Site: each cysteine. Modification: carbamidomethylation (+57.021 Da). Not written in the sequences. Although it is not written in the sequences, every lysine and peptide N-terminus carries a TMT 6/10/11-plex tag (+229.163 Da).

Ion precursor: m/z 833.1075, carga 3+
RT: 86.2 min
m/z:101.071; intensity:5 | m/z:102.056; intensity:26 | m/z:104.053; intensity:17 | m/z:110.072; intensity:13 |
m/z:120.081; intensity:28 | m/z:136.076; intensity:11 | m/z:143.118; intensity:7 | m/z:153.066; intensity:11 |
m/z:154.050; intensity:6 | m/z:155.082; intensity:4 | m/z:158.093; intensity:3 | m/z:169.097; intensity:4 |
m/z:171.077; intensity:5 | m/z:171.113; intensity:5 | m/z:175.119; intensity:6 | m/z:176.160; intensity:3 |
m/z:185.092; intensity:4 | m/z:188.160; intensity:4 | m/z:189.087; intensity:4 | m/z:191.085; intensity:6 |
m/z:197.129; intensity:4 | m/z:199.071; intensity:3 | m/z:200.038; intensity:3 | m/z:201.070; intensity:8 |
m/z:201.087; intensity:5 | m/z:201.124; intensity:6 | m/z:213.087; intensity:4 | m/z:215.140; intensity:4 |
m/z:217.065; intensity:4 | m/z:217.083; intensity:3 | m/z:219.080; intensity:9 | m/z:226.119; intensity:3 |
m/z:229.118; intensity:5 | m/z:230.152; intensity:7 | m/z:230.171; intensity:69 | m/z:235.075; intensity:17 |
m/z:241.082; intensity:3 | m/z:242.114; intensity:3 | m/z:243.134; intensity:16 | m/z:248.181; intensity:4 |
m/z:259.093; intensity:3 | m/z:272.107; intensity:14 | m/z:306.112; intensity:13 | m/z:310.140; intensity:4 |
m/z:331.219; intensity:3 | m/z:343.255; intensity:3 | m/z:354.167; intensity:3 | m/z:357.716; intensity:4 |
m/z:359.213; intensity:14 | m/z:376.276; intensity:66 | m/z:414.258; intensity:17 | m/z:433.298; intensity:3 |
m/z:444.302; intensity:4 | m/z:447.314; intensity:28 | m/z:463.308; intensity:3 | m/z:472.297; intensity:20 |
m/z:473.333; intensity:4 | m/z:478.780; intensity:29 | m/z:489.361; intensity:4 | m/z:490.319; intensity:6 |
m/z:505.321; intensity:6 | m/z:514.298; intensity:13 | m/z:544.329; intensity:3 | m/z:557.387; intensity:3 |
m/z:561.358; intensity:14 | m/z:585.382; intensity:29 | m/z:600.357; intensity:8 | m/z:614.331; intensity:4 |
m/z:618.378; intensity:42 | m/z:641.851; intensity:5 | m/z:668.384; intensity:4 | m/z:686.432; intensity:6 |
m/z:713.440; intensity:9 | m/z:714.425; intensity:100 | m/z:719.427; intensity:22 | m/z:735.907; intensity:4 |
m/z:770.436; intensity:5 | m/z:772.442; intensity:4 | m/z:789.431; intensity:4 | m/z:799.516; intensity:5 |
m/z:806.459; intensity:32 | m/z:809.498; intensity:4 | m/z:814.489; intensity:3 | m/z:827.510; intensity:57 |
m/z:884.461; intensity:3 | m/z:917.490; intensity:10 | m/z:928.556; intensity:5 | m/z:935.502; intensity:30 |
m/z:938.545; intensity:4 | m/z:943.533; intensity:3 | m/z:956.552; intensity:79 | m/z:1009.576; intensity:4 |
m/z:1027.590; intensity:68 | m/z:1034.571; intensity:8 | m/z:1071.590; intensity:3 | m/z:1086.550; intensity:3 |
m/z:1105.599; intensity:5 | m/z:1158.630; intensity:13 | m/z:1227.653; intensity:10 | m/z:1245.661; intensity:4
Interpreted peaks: [(102.056, "immonium E"), (104.053, "immonium M"), (143.118, "int(AV-28)"), (171.077, "int(ST-18)"), (171.113, "int(AV)"), (189.087, "int(ST)"), (191.085, "int(MS-28)"), (199.071, "int(ES-18)"), (201.070, "int(MS-18)"), (201.087, "int(EA)"), (201.124, "int(VE-28)"), (215.140, "int(LE-28)"), (217.065, "int(SM[+15.9949]-18)"), (217.083, "int(ES)"), (219.080, "int(MS)"), (229.118, "int(VE)"), (230.171, "intact tag"), (235.075, "int(SM[+15.9949])"), (243.134, "int(LE)"), (306.112, "int(SM[+15.9949]A)"), (331.219, "a1"), (359.213, "b1"), (376.276, "y1"), (444.302, "a2"), (447.314, "y2"), (472.297, "b2"), (544.329, "y3-17"), (557.387, "a3"), (561.358, "y3"), (585.382, "b3"), (618.378, "y4"), (686.432, "a4"), (714.425, "b4"), (719.427, "y5"), (789.431, "y6-17"), (799.516, "a5"), (806.459, "y6"), (809.498, "b5-18"), (827.510, "b5"), (917.490, "y7-18"), (928.556, "a6"), (935.502, "y7"), (938.545, "b6-18"), (956.552, "b6"), (1009.576, "b7-18"), (1027.590, "b7"), (1034.571, "y8"), (1105.599, "y9"), (1158.630, "b8"), (1227.653, "b9-18"), (1245.661, "b9")]
Peptide matches:
* ELLELEAMSM[+15.9949]AVESTGNAK - near certain, 99%
Intensity explained: 75%
Bonds covered: 18 of 18
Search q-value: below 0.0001
Protein: Major vault protein (Mvp, Q9EQK5)
Residues: 705-723
Neutral mass: 2496.301 Da

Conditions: Organism: Mus musculus. Recorded for this sample: material: skeletal muscle. Enzyme used for proteolysis: trypsin. Spectra from Q Exactive HF.